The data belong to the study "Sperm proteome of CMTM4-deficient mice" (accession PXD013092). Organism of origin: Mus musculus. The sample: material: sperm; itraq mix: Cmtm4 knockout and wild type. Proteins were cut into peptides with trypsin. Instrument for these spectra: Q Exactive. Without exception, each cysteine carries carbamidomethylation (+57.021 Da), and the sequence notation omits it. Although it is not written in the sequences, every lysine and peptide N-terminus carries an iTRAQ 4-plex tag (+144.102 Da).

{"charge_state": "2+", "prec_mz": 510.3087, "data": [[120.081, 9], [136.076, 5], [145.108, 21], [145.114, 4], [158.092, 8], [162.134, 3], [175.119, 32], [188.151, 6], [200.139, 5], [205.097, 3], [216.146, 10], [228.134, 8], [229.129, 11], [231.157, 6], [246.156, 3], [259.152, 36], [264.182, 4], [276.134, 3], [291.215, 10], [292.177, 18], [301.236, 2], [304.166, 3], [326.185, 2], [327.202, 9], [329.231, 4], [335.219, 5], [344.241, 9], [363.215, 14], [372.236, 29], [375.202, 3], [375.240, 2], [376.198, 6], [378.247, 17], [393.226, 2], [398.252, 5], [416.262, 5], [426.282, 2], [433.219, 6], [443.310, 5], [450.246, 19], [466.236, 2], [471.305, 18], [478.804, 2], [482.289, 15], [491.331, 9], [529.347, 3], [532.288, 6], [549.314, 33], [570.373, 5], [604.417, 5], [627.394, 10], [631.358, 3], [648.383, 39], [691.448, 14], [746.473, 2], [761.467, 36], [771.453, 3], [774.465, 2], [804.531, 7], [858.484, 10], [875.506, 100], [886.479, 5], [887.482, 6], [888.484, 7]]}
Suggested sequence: NIVVGFAR (99%)
Modified residues: only the fixed ones | Theoretical neutral mass: 1018.6045 Da | Precursor mass error: -1.7 ppm | Bond coverage: 7 of 7 | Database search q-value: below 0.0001 | Protein: Propionyl-CoA carboxylase beta chain, mitochondrial (Pccb, Q99MN9) | Species: Mus musculus
Ion assignments: imm. F (120.081), intact tag (145.108), y1-NH3 (158.092), y1 (175.119), int GF (205.097), y2-NH3 (229.129), a1 (231.157), y2 (246.156), b1 (259.152), int GFA (276.134), int VGF (304.166), a2 (344.241), b2 (372.236), int VGFA (375.202), y3-NH3 (376.198), y3 (393.226), y4-NH3 (433.219), a3 (443.310), y4 (450.246), b3 (471.305), y5-NH3 (532.288), y5 (549.314), b4 (570.373), b5 (627.394), y6-NH3 (631.358), y6 (648.383), a6 (746.473), y7 (761.467), b6 (774.465)